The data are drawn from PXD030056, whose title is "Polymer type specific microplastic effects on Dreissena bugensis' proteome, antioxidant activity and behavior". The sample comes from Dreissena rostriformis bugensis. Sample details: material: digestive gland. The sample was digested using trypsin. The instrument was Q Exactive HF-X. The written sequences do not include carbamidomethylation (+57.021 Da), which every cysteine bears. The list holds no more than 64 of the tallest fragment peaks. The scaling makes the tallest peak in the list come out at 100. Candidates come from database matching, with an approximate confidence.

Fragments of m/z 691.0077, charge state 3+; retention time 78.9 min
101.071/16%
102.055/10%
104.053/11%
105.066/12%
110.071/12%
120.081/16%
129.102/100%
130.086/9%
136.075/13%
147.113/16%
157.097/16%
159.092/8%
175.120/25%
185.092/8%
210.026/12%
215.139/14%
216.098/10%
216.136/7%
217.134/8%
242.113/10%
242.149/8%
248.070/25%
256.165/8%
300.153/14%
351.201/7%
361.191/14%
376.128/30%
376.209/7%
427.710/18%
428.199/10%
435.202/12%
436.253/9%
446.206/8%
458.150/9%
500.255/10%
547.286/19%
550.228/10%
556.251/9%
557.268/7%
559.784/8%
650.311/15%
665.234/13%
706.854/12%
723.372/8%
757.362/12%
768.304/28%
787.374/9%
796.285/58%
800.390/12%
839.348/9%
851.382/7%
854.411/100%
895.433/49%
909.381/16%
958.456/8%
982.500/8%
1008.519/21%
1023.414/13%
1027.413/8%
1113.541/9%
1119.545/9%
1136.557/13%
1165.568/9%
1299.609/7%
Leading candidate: unidentified
Precursor neutral mass: 2070.001 Da